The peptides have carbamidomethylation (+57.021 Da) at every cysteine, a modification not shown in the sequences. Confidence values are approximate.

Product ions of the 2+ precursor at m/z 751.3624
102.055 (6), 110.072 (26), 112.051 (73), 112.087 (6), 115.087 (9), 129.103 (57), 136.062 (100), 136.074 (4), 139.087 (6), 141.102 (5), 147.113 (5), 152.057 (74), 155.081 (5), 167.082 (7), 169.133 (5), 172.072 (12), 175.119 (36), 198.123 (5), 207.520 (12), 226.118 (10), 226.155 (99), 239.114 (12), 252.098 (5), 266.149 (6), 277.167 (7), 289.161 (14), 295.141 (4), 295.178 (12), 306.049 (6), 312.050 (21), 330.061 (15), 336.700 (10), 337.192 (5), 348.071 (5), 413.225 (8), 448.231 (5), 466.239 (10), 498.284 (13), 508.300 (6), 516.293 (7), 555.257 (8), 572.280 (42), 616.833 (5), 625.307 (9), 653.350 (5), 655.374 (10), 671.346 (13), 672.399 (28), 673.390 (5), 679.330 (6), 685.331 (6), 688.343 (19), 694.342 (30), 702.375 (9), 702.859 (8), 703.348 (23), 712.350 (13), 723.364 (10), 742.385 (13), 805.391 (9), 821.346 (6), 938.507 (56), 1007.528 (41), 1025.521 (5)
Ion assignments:
175.119,y1 +R
289.161,y2 +N
572.280,y5 +PGE
671.346,y6 +V
742.385,y7 +A
938.507,y9 +PV
172.072,b2 +GN
555.257,y5-NH3
1007.528,y10-H3PO4
252.098,b3-NH3
466.239,b5-H3PO4
702.375,precursor-H3PO4++
102.055,imm(E)
112.087,imm(R-NH3)
Top hit: GNPKS(ph)PVAVPGENR
Match confidence: 99%
Theoretical neutral mass: 1500.7086 Da | Share of listed intensity explained: 24% | Neutral mass: 1500.710 Da

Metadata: Sample: Neurospora crassa. Sample details: strain: FGSC 2489; genotype: wild type; medium: Vogel's salts, pre-grown on 2% sucrose; treatment: D-glucose; dose: 2 mM; time: 2 minute; extract: IMAC phosphopeptide enrichment. The mass spectrometer used for acquisition was Q Exactive.